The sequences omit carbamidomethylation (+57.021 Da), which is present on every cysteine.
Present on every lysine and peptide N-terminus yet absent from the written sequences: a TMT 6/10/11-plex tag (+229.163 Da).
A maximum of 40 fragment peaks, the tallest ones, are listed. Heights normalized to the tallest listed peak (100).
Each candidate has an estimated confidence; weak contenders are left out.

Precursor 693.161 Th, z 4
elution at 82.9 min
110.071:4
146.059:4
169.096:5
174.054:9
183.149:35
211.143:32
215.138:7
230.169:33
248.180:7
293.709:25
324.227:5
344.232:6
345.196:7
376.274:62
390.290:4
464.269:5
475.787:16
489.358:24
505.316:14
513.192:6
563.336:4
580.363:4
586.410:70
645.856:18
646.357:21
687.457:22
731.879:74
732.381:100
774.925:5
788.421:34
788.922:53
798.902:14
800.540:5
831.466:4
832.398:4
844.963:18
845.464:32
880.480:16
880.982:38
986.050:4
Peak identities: y1 +K = 376.274; y2 +L = 489.358; y3 +P = 586.410; y3(2+) = 293.709; y4 +T = 687.457; y4(2+) = 344.232; y5 +I = 800.540; b1 +D = 345.196; b4(2+) +FTK = 475.787; b7(2+) +PQD = 645.856; b9(2+) +GD = 731.879; b10(2+) +I = 788.421; b11(2+) +I = 844.963; b12(2+) +A = 880.480; a2 = 464.269; internal AP = 169.096; internal PL-CO = 183.149; internal PL = 211.143; internal IT = 215.138; internal PLI = 324.227; internal PQDGD = 513.192; whole tag = 230.169; b7(2+) 13C = 646.357; b9(2+) 13C = 732.381; b10(2+) 13C = 788.922; b11(2+) 13C = 845.464
Hits:
#1 DFTKPQDGDIIAPLITPLK	confident
Formula: C120[13C]12H216N25[15N]3O35; Calculated monoisotopic mass: 2768.6297 Da; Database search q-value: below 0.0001; From protein: Deoxynucleoside triphosphate triphosphohydrolase SAMHD1 (Samhd1, Q60710); Location: 619-637; Protein's organism: Mus musculus

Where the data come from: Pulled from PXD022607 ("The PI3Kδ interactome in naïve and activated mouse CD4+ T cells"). In terms of species, the sample is from Mus musculus. enzyme=trypsin. Instrument and fragmentation method: Q Exactive Plus, HCD.